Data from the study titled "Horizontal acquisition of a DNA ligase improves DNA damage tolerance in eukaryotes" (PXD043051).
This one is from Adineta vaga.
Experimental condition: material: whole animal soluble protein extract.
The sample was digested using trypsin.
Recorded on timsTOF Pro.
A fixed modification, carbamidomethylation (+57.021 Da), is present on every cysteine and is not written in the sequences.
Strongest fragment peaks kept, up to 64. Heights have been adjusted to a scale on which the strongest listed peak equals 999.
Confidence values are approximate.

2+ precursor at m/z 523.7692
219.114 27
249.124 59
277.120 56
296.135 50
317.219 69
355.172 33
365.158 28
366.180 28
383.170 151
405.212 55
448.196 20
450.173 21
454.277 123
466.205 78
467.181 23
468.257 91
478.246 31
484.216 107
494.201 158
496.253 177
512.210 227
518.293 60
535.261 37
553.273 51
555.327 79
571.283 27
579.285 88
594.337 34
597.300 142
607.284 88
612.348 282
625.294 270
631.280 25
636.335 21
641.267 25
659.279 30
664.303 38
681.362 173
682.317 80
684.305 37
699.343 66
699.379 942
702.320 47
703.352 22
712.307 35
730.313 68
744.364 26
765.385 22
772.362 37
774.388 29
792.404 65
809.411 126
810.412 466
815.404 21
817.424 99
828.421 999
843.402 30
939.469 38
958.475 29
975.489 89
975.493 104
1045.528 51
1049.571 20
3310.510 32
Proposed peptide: AFESGTHIGK
Confidence in the match: 99%
Chemical formula: C46H71N13O15
Calculated monoisotopic mass: 1045.5193 Da
Intensity explained: 57%
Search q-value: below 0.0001
Order taken from the database: G9-K10
Peak assignments: 828.421 -> y8, 699.379 -> y7, 810.412 -> y8-H2O, 612.348 -> y6, 681.362 -> y7-H2O, 383.170 -> internal SGTH, 454.277 -> y4, 975.489 -> y9, 555.327 -> y5, 317.219 -> y3, 730.313 -> b7, 249.124 -> internal FE-CO, 277.120 -> internal FE, 296.135 -> internal GTH, 702.320 -> a7, 712.307 -> b7-H2O, 594.337 -> y6-H2O, 843.402 -> b8, 219.114 -> b2, 815.404 -> a8